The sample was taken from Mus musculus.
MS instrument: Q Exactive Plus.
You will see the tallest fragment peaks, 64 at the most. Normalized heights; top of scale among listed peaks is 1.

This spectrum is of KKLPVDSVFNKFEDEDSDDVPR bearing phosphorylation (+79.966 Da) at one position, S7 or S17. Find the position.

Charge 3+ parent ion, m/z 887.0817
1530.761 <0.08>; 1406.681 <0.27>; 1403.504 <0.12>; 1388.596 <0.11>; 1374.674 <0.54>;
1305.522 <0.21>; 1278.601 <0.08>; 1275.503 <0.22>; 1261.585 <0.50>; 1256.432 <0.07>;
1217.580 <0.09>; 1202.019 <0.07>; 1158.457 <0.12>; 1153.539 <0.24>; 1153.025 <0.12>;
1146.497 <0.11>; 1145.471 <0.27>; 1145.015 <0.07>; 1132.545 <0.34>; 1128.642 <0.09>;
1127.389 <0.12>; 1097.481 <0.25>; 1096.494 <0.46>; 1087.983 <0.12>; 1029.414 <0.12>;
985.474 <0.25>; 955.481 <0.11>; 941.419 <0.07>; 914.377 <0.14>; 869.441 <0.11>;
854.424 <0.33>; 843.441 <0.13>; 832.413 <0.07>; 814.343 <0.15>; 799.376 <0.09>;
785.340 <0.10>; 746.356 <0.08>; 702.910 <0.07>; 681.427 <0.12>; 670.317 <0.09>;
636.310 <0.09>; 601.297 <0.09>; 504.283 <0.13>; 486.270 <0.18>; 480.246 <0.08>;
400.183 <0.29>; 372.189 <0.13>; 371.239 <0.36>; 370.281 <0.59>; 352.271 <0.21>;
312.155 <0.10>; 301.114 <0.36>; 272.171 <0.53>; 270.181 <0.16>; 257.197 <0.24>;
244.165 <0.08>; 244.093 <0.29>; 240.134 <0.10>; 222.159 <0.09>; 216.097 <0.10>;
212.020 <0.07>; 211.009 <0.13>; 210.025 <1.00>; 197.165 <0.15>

With the modification at S17, the peptide reads KKLPVDSVFNKFEDEDS(+79.97)DDVPR. Putting the modification on S17 matches y9 at 1127.389, b10 at 1128.642 and y11 at 1403.504; putting it on S7 does not.

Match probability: 99%
Ion assignments: 257.197: b2 | 272.171: y2 | 312.155: internal-PVD | 352.271: b3-H2O | 370.281: b3 | 371.239: y3 | 486.270: y4 | 601.297: y5 | 670.317: y6-H3PO4 | 681.427: b6 | 785.340: y7-H3PO4 | 854.424: precursor-H3PO4^3+ | 914.377: y8-H3PO4 | 1029.414: y9-H3PO4 | 1096.494: y19-H3PO4^2+ | 1127.389: y9 | 1128.642: b10 | 1145.015: b19^2+ | 1145.471: y19^2+ | 1153.025: y20-H3PO4^2+ | 1153.539: y20-H3PO4^2+ iso1 | 1158.457: y10-H3PO4 | 1202.019: y20^2+ | 1256.432: y10 | 1305.522: y11-H3PO4 | 1403.504: y11